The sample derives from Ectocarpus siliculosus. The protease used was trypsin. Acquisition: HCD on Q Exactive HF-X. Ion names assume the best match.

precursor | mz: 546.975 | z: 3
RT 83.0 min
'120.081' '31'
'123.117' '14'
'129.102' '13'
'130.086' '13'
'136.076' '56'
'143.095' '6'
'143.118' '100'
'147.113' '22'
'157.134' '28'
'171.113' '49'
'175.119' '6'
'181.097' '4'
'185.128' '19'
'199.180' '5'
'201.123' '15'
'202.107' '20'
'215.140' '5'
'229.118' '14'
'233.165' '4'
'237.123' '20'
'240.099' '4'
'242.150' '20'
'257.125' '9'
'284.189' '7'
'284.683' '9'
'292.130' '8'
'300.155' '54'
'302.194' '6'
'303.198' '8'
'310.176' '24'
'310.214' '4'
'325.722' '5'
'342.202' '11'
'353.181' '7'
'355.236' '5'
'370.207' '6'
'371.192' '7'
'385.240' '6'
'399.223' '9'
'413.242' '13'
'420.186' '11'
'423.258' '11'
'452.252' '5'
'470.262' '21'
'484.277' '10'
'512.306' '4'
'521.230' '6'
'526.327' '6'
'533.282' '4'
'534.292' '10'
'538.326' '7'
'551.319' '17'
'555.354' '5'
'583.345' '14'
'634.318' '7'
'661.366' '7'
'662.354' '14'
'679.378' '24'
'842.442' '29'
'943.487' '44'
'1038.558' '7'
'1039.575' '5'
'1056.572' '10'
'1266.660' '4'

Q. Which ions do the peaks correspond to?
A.
147.113  y1+ +K
310.176  y2+ +Y
423.258  y3+ +L
551.319  y4+ +Q
679.378  y5+ +Q
842.442  y6+ +Y
943.487  y7+ +T
1056.572  y8+ +L
171.113  b2+ +AV
242.150  b3+ +A
355.236  b4+ +L
470.262  b5+ +D
583.345  b6+ +L
129.102  y1-H2O+
130.086  y1-NH3+
534.292  y4-NH3+
662.354  y5-NH3+
1038.558  y8-H2O+
452.252  b5-H2O+
143.118  a2+
555.354  a6+
157.134  AL-CO internal
185.128  AL internal
201.123  LD-CO internal
215.140  LT internal
229.118  LD internal
257.125  QQ internal
292.130  YQ internal
300.155  ALD internal
342.202  LDL internal
370.207  QQL internal
399.223  VALD internal
413.242  ALDL internal
420.186  YQQ internal
136.076  Y immonium

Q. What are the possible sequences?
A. AVALDLLTYQQLYK (99%)

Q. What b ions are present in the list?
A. b2, b3, b4, b5 and b6.

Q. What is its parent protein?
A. ATP synthase subunit b, chloroplastic (atpG, D1J794), residues 90 to 103.

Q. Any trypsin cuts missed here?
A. Zero missed sites.

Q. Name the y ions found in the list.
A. y1, y2, y3, y4, y5, y6, y7 and y8.